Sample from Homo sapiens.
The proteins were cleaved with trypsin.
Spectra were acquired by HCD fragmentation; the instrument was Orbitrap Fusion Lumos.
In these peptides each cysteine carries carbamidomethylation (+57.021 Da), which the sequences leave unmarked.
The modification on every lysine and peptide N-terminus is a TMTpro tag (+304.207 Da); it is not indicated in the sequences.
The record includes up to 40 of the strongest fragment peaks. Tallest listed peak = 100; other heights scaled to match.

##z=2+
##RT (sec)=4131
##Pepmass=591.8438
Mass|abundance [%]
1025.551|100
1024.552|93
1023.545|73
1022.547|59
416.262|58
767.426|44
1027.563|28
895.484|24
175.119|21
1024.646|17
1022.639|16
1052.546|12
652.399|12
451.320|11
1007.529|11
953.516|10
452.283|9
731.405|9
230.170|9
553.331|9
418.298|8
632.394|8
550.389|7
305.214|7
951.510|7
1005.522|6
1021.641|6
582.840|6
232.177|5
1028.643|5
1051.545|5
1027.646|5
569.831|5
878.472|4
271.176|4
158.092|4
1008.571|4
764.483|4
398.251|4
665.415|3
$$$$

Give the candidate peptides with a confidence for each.
FTVDQIR [0.99]

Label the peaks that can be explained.
  416.262 y3
  767.426 b4
  895.484 b5
  175.119 y1
  652.399 b3
  452.283 b1
  731.405 y6
  553.331 b2
  305.214 intact tag
  582.840 parent-H2O(2+)
  271.176 y2-NH3
  158.092 y1-NH3
  1008.571 b6
  398.251 y3-H2O

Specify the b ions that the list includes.
b1, b2, b3, b4, b5 and b6.

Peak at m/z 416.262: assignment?
Peak at m/z 416.262, assigned y3: the last 3 residues (QIR), charge 1+.